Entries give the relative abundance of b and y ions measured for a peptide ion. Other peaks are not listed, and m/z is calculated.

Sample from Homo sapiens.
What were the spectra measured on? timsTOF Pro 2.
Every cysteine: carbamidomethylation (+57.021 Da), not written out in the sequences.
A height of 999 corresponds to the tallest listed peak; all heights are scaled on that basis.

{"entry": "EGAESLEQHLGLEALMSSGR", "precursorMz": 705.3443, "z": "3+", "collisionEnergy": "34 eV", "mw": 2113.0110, "peaks": [[319.172, 769, "y3"], [387.151, 760, "b4"], [406.204, 539, "y4"], [474.183, 486, "b5"], [537.245, 283, "y5"], [635.832, 699, "y12(2+)"], [650.329, 619, "y6"], [697.333, 645, "b13(2+)"], [721.366, 195, "y7"], [764.383, 619, "y14(2+)"], [820.925, 999, "y15(2+)"], [844.368, 628, "b8"], [850.409, 212, "y8"], [864.441, 637, "y16(2+)"], [928.962, 610, "y17(2+)"], [963.493, 477, "y9"], [964.481, 628, "y18(2+)"], [992.991, 407, "y19(2+)"], [1020.514, 380, "y10"], [1133.598, 460, "y11"], [1151.533, 389, "b11"]]}

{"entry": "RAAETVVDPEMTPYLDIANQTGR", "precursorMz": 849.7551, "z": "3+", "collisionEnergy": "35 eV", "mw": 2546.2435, "peaks": [[232.140, 548, "y2"], [333.188, 456, "y3"], [364.208, 421, "b7(2+)"], [380.209, 502, "y7(2+)"], [428.225, 289, "b4"], [461.247, 142, "y4"], [470.248, 999, "b9(2+)"], [494.265, 350, "y9(2+)"], [529.273, 436, "b5"], [534.770, 624, "b10(2+)"], [575.290, 320, "y5"], [600.290, 654, "b11(2+)"], [624.323, 629, "y11(2+)"], [628.341, 314, "b6"], [646.327, 294, "y6"], [650.814, 269, "b12(2+)"], [674.846, 411, "y12(2+)"], [699.340, 385, "b13(2+)"], [727.410, 314, "b7"], [740.367, 355, "y13(2+)"], [759.411, 304, "y7"], [780.872, 370, "b14(2+)"], [837.414, 512, "b15(2+)"], [842.437, 517, "b8"], [853.414, 533, "y15(2+)"], [874.438, 568, "y8"], [894.927, 304, "b16(2+)"], [986.988, 335, "b18(2+)"], [987.522, 309, "y9"], [1044.009, 715, "b19(2+)"], [1060.520, 314, "y19(2+)"], [1068.532, 335, "b10"], [1108.039, 309, "b20(2+)"], [1150.585, 350, "y10"], [1160.560, 426, "y21(2+)"], [1199.573, 269, "b11"], [1247.638, 497, "y11"], [1300.620, 152, "b12"], [1348.686, 314, "y12"], [1479.726, 218, "y13"]]}

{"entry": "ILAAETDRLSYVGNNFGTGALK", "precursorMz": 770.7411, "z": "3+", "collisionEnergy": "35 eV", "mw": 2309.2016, "peaks": [[227.175, 401, "b2"], [298.213, 524, "b3"], [369.250, 426, "b4"], [546.325, 410, "y6"], [693.393, 360, "y7"], [807.436, 475, "y8"], [856.442, 639, "y16(2+)"], [906.966, 639, "y17(2+)"], [971.487, 483, "y18(2+)"], [978.500, 385, "y10"], [990.495, 573, "b19(2+)"], [1007.005, 279, "y19(2+)"], [1042.524, 999, "y20(2+)"], [1070.584, 524, "b10"], [1077.569, 246, "y11"], [1099.066, 369, "y21(2+)"]]}

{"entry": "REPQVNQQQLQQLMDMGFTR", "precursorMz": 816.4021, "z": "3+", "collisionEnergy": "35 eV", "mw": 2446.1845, "peaks": [[276.167, 548, "y2"], [286.151, 69, "b2"], [362.690, 368, "b6(2+)"], [426.720, 409, "b7(2+)"], [480.257, 999, "y4"], [485.728, 381, "y8(2+)"], [490.749, 638, "b8(2+)"], [511.262, 430, "b4"], [554.778, 624, "b9(2+)"], [610.331, 958, "b5"], [611.297, 721, "y5"], [611.320, 742, "b10(2+)"], [613.786, 805, "y10(2+)"], [670.328, 506, "y11(2+)"], [675.350, 409, "b11(2+)"], [724.374, 825, "b6"], [726.324, 395, "y6"], [739.379, 513, "b12(2+)"], [795.921, 555, "b13(2+)"], [852.432, 291, "b7"], [857.364, 673, "y7"], [861.441, 284, "b14(2+)"], [862.416, 69, "y14(2+)"], [918.955, 430, "b15(2+)"], [968.972, 506, "y16(2+)"], [970.448, 458, "y8"], [980.491, 333, "b8"], [1081.528, 375, "y18(2+)"], [1086.520, 389, "b18(2+)"], [1098.507, 576, "y9"], [1108.549, 319, "b9"], [1226.566, 541, "y10"], [1339.650, 270, "y11"], [1349.692, 180, "b11"]]}

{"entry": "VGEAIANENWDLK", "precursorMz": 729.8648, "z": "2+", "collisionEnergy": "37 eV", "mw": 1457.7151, "peaks": [[286.140, 708, "b3"], [357.177, 569, "b4"], [375.224, 763, "y3"], [470.261, 437, "b5"], [541.298, 444, "b6"], [561.303, 333, "y4"], [655.341, 416, "b7"], [675.346, 250, "y5"], [804.389, 381, "y6"], [918.432, 76, "y7"], [989.469, 999, "y8"], [1102.553, 153, "y9"], [1173.590, 416, "y10"], [1302.632, 132, "y11"], [1359.654, 194, "y12"]]}

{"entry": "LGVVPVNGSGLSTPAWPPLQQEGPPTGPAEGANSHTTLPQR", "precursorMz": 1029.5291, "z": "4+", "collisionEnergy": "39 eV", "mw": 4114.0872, "peaks": [[400.230, 999, "y3"], [565.371, 737, "b6"], [823.467, 573, "b9"], [852.469, 369, "y7"], [880.489, 467, "b10"], [915.958, 491, "y18(2+)"], [939.501, 205, "y8"], [944.469, 459, "y19(2+)"], [993.573, 213, "b11"], [1008.990, 622, "y20(2+)"], [1073.020, 410, "y21(2+)"], [1137.049, 369, "y22(2+)"], [1181.602, 229, "y11"], [1181.652, 328, "b13"], [1193.591, 655, "y23(2+)"], [1242.117, 123, "y24(2+)"], [1290.644, 508, "y25(2+)"], [1349.742, 172, "b15"], [1535.756, 246, "y15"], [1535.822, 311, "b16"]]}